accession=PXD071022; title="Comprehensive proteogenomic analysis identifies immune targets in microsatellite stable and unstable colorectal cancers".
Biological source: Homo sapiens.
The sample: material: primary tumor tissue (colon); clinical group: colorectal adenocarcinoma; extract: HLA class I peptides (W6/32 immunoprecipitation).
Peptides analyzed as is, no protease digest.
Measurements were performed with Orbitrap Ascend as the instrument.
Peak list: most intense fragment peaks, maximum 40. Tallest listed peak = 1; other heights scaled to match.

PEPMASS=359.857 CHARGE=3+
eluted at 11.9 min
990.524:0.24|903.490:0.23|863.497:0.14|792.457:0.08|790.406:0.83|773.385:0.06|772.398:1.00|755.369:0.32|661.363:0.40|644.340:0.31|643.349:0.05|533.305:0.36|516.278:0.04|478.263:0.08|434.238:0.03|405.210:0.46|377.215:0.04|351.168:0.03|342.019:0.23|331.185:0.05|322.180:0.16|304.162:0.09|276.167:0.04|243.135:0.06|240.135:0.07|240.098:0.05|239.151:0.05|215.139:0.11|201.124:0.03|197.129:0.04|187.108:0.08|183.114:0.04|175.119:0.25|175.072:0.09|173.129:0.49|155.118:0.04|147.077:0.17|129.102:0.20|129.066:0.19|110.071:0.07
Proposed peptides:
- SSIEQKTER [99%]
Calculated monoisotopic mass: 1076.5462 Da
Bonds covered: 8 of 8
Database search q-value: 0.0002
Protein: 14-3-3 protein beta/alpha (YWHAB, P31946)
Taxon: Homo sapiens
Observed mass: 1076.549 Da
Stretches of unproven order: none
What each peak is: 175.119 y1+, 304.162 y2+, 405.210 y3+, 533.305 y4+, 661.363 y5+, 331.185 y5++, 790.406 y6+, 903.490 y7+, 990.524 y8+, 175.072 b2+, 516.278 y4-NH3+, 643.349 y5-H2O+, 644.340 y5-NH3+, 322.180 y5-H2O++, 772.398 y6-H2O+, 773.385 y6-NH3+, 147.077 a2+, 173.129 int SI-CO, 183.114 int SI-H2O, 201.124 int SI, 215.139 int IE-CO, 243.135 int IE